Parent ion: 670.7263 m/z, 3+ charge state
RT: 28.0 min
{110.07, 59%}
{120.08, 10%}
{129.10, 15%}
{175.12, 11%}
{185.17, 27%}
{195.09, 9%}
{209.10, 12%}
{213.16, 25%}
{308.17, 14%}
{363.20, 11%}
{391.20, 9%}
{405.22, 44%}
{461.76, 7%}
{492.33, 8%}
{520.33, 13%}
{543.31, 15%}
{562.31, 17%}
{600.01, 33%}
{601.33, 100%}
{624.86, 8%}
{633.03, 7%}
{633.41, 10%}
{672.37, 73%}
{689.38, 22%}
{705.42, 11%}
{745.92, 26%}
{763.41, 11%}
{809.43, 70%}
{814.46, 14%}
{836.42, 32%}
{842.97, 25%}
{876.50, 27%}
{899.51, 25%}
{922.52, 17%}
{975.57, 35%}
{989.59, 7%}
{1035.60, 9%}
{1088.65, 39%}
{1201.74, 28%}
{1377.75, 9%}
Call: LVIGHIEGGVLIHAPETVR (confident)
Modifications: none
Elemental formula: C91H152N26O25
Theoretical neutral mass: 2009.1422 Da
Backbone bonds with an ion: 14 of 18
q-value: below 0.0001
Protein match: Bifunctional protein GlmU (glmU, Q728D5)
Protein's organism: Nitratidesulfovibrio vulgaris
Residues the ladder does not order: P15-V18
Interpreted peaks:
  110.07 H immonium
  175.12 y1+
  185.17 a2+
  195.09 internal GH
  209.10 internal HA
  213.16 b2+
  308.17 internal IGH
  405.22 y7++
  461.76 y8++
  492.33 a5+
  520.33 b5+
  562.31 y16+++
  600.01 y17+++
  601.33 y5+
  624.86 y12++
  633.03 y18+++
  633.41 b6+
  672.37 y6+
  689.38 y13++
  705.42 b14++
  745.92 y14++
  809.43 y7+
  814.46 y15++
  842.97 y16++
  876.50 b9+
  899.51 y17++
  922.52 y8+
  975.57 b10+
  1035.60 y9+
  1088.65 b11+
  1201.74 b12+
  1377.75 y13+

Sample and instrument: The study covers Nitratidesulfovibrio vulgaris str. Hildenborough and Methanococcus maripaludis S2. Sample details: material: whole cells; medium: CCMA medium, anaerobic, 37 °C; time: stationary phase. Digestion: trypsin. Setup: Orbitrap Exploris 480, HCD.